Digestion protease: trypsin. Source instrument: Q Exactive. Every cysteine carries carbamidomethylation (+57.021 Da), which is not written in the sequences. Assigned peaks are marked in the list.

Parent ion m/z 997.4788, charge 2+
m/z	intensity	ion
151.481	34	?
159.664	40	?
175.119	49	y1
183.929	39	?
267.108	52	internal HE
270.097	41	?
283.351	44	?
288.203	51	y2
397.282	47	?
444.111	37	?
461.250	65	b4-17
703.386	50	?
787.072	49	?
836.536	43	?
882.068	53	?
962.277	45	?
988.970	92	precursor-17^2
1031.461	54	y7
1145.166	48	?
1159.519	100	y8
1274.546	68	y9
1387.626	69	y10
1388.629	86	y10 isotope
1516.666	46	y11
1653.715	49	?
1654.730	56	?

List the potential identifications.
  QLVHELDQYQYCELR, 99%

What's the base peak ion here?
The m/z 1159.519 peak is y8, meaning the last 8 residues (QYQYCELR), charge 1+.

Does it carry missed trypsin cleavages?
There are none.

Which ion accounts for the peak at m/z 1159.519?
The ion at m/z 1159.519 is y8, corresponding to the last 8 residues (QYQYCELR), charge 1+.